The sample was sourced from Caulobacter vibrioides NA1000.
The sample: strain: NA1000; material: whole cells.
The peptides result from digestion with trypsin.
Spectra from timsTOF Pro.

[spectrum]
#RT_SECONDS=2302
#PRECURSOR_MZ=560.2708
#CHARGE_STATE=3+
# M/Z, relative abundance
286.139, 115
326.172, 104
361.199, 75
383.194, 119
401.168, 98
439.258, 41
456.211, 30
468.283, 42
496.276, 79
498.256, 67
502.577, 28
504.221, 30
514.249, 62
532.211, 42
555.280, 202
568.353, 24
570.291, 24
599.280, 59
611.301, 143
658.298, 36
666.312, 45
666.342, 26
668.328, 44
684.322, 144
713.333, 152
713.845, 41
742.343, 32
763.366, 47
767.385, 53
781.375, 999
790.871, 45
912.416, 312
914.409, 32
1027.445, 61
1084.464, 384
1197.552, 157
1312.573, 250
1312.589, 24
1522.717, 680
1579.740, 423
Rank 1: VGPLDLGDMPEGHWR
P(correct): 99%
Competing matches: none
Theoretical neutral mass: 1677.7933 Da
Precursor mass error: -1.6 ppm
Share of listed intensity explained: 90%
Cleavages seen: 13 of 14
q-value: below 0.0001
Species: Caulobacter vibrioides
Assignments: int(DLG) = 286.139 | int(PLD) = 326.172 | y2 = 361.199 | int(GPLD) = 383.194 | int(DLGD) = 401.168 | int(PLDL) = 439.258 | int(PLDLG) = 496.276 | y3 = 498.256 | y4 = 555.280 | y10++ = 599.280 | int(PLDLGD) = 611.301 | y5-H2O = 666.312 | y5 = 684.322 | y12++ = 713.333 | y6-H2O = 763.366 | b8 = 767.385 | y6 = 781.375 | y7 = 912.416 | y8 = 1027.445 | y9 = 1084.464 | y10 = 1197.552 | y11 = 1312.573 | y13 = 1522.717 | y14 = 1579.740